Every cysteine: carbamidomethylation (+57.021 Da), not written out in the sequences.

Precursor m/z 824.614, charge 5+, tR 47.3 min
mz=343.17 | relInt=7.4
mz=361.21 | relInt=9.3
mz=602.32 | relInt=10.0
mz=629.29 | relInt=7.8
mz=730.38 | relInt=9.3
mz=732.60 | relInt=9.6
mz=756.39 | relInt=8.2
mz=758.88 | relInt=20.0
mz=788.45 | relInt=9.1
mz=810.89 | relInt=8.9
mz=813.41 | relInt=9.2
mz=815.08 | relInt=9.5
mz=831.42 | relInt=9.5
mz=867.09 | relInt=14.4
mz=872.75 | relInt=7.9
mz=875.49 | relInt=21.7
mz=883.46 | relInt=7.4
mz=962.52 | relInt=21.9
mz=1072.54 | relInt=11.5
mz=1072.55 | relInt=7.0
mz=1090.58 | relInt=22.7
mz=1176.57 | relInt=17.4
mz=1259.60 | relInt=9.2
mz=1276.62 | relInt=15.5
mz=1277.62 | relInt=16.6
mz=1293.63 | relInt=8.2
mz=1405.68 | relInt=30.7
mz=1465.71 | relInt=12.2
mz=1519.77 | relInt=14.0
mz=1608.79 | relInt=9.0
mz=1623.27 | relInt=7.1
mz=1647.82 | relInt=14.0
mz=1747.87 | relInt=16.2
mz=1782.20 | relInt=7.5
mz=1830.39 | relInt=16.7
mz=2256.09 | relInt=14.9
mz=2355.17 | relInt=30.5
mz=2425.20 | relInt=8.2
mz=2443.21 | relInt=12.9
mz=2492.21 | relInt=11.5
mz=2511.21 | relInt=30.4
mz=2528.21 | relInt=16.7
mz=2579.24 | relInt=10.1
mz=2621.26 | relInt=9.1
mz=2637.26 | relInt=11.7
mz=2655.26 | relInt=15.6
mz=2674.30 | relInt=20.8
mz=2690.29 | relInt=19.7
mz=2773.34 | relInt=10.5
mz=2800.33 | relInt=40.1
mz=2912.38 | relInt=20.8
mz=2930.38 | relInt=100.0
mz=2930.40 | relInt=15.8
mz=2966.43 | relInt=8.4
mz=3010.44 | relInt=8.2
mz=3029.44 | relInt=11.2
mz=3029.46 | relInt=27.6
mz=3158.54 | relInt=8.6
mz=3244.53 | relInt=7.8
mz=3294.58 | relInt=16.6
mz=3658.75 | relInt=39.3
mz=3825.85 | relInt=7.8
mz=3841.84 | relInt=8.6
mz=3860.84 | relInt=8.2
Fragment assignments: y3 +TQL 361.21, y7 788.45, y8 +S 875.49, y9 +S 962.52, y10 +Q 1090.58, b6 756.39, b9 +QYE 1176.57, b10 +T 1277.62, b11 +Q 1405.68, b14 +ITQ 1747.87, b18 2256.09, b19 +V 2355.17, b22(3+) +SSS 872.75, b25 +GQE 2930.38, b25(2+) 1465.71, b26 +V 3029.44, b28 +QS 3244.53, b32(2+) 1830.39, y10-H2O 1072.55, b10-H2O 1259.60, b20-NH3 2425.20, b21-H2O 2511.21, b23-H2O 2655.26, b25-H2O 2912.38, b34-H2O 3841.84
Leading candidate: RKDIENQYETQITQIEHEVSSSGQEVQSSAKEVTQL
ID confidence: fairly confident
Also possible: none found
Modified residues: none
Explained intensity: 48%
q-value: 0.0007
Observed mass: 4118.034 Da
Stretches of unproven order: R1-N6, Q7-E9, I12-Q14, I15-E18, G23-E25, A30-E32, T34-L36

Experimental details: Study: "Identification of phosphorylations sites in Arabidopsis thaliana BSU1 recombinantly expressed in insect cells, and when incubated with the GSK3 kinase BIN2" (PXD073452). Sample source (organism): Arabidopsis thaliana. Cleaved with chymotrypsin.